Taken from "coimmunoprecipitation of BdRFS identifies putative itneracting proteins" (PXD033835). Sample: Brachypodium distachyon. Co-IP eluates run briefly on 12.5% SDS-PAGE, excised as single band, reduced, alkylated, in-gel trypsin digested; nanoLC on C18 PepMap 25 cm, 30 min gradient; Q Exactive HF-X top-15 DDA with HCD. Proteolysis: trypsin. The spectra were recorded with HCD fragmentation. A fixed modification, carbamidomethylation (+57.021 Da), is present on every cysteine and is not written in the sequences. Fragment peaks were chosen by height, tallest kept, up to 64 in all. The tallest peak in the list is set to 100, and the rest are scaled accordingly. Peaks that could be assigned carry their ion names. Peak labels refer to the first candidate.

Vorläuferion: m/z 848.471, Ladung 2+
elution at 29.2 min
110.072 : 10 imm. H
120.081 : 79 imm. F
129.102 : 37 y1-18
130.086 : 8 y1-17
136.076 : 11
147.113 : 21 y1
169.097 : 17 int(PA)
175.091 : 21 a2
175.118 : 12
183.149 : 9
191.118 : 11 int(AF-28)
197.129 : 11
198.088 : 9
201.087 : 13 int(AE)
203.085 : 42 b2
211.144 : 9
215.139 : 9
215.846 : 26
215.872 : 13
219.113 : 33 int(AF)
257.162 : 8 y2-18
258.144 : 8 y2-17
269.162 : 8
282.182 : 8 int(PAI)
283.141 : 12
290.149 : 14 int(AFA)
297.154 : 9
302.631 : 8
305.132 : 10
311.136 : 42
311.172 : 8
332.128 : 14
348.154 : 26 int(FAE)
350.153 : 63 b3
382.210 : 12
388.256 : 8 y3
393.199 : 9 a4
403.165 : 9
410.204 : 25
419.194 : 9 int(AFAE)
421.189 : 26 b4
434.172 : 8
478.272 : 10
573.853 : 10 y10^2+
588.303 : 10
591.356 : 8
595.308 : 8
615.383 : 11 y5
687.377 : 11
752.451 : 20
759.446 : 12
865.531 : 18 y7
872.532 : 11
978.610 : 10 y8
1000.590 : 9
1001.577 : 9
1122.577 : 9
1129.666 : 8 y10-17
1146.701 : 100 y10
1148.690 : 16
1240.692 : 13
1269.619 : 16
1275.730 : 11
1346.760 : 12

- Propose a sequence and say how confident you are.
  MAFAEPAILHNLLQK (0.99)